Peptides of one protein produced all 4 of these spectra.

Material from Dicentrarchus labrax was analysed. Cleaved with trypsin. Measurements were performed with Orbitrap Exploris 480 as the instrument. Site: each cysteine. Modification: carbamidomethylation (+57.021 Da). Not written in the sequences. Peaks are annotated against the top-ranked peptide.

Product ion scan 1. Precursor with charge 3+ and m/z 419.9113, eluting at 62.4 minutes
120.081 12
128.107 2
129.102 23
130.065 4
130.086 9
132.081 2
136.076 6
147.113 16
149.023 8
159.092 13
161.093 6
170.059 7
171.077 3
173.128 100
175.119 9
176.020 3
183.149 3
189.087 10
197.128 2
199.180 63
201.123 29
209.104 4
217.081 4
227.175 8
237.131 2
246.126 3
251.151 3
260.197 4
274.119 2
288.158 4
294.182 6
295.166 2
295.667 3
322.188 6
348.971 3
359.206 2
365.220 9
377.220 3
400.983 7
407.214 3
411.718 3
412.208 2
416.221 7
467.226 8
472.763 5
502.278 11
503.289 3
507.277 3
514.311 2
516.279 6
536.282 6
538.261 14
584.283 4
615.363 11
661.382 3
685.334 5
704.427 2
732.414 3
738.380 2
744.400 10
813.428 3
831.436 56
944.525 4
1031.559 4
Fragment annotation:
ion	m/z
F immonium	120.081
y1-H2O	129.102
y1-NH3	130.086
y1	147.113
IS-CO internal	173.128
SE-CO internal	189.087
a2	199.180
IS internal	201.123
HA internal	209.104
SE internal	217.081
b2	227.175
LH internal	251.151
SLS internal	288.158
y2	294.182
LHA internal	322.188
y3	365.220
y7-H2O^2+	407.214
y7^2+	416.221
SELH internal	467.226
y8^2+	472.763
y4	502.278
y9-H2O^2+	507.277
y9^2+	516.279
y5	615.363
y6	744.400
y7-H2O	813.428
y7	831.436
y8	944.525
y9	1031.559
Peptide: LISLSELHAFK, 0.99

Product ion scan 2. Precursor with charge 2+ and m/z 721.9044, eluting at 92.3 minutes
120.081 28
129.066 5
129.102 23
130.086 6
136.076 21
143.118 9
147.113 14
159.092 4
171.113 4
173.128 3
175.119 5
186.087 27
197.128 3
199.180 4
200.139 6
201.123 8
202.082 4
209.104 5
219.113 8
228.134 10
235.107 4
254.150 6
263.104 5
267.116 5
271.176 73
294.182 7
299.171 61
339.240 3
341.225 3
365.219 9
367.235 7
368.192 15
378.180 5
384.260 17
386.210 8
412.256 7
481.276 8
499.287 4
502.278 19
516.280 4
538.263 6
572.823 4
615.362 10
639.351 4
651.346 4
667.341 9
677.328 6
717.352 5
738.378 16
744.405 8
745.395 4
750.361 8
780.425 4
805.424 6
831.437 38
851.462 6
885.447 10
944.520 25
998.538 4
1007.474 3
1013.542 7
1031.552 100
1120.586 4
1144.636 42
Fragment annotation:
ion	m/z
F immonium	120.081
b2	129.066
y1-H2O	129.102
y1-NH3	130.086
GL-CO internal	143.118
y1	147.113
GL internal	171.113
IS-CO internal	173.128
b3	186.087
IS internal	201.123
HA internal	209.104
AF internal	219.113
GGL internal	228.134
a4	271.176
y2	294.182
b4	299.171
y3	365.219
a5	384.260
b5	412.256
b6-H2O	481.276
b6	499.287
y4	502.278
y9^2+	516.280
y10^2+	572.823
y5	615.362
y6	744.405
y7	831.437
y8	944.520
y9-H2O	1013.542
y9	1031.552
y10	1144.636
Peptide: AGGLISLSELHAFK, 0.99

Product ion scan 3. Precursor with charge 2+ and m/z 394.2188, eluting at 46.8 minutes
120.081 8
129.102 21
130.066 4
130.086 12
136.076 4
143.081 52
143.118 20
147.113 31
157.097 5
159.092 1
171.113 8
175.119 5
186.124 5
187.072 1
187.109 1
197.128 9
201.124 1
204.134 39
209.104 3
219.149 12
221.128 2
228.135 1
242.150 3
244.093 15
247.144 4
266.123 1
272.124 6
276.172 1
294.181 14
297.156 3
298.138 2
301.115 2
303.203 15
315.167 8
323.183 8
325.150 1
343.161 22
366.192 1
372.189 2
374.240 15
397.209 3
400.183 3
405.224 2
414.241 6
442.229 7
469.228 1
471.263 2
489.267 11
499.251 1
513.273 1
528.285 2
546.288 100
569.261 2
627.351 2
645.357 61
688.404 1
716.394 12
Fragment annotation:
ion	m/z
y1-H2O	129.102
y1-NH3	130.086
b2	143.081
AV-CO internal	143.118
y1	147.113
VG internal	157.097
AV internal	171.113
y2-H2O	186.124
DA internal	187.072
y2-NH3	187.109
y2	204.134
AVG internal	228.135
b3	242.150
GDA internal	244.093
VGD internal	272.124
y3	303.203
y7^2+	323.183
AVGD internal	343.161
y4	374.240
y5	489.267
y6	546.288
y7-H2O	627.351
y7	645.357
y8	716.394
Peptide: AAVGDAVGK, 0.99

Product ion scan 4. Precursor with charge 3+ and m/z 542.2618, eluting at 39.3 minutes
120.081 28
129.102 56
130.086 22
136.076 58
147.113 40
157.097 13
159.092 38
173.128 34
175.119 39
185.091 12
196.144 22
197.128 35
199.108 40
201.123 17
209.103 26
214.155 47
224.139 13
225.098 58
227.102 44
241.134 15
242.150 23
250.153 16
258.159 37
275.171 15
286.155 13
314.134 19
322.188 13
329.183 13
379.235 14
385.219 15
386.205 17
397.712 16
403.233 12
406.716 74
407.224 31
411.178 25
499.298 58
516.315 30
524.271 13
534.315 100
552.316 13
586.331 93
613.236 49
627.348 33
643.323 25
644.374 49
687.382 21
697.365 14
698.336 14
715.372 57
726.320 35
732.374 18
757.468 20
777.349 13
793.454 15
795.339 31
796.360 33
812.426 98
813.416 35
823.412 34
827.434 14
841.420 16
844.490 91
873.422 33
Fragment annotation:
ion	m/z
W immonium	159.092
y1	175.119
b2	225.098
y4^2+	250.153
SPE internal	314.134
y3-NH3	385.219
y7-H2O^2+	397.712
y7^2+	406.716
b3	411.178
y4	499.298
y5	586.331
b5	613.236
y6-H2O	697.365
y6	715.372
b6	726.320
b7-H2O	795.339
y7	812.426
Peptide: SHWSDLSPESPQVR, 0.99

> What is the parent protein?
Globin domain-containing protein (LOC127357144, A0A8P4KR17).

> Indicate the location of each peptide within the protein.
SHWSDLSPESPQVR (59-72), AAVGDAVGK (80-88), AGGLISLSELHAFK (93-106), LISLSELHAFK (96-106).

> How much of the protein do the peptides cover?
Coverage: 37 of 157 residues, 24%.